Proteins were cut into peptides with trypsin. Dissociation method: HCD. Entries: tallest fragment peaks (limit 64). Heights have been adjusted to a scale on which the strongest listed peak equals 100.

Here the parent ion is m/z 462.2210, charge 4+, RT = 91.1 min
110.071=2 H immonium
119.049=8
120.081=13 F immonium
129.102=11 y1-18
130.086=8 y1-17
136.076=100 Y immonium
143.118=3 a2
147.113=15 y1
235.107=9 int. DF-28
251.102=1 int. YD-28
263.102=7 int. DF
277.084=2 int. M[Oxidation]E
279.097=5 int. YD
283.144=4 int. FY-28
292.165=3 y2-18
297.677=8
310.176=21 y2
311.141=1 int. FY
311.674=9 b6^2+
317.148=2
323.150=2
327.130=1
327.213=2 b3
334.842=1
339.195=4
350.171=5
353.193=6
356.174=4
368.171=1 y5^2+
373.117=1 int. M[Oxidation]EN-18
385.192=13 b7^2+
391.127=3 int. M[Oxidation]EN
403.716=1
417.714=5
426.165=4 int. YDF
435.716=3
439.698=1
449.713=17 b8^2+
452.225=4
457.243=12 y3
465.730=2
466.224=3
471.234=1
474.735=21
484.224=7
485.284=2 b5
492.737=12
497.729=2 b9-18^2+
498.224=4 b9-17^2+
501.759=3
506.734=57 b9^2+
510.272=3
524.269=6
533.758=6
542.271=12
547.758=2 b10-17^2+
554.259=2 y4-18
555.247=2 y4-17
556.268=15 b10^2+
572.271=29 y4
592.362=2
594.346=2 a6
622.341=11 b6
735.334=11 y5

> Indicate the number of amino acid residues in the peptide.
It has 15 residues.

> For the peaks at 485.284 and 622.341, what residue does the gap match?
The two peaks differ by 137.057; this matches histidine (H), residue mass 137.059.

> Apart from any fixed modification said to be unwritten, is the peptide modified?
Yes, it is modified: oxidation on M7.

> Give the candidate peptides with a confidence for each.
GLRGTHM[Oxidation]ENVYDFYK
Reliability: 0.99

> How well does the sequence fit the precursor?
The expected m/z is 462.2202, making the error +1.8 ppm.

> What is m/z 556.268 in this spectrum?
That's b10^2+ at m/z 556.268, in other words the first 10 residues (GLRGTHMENV), charge 2+.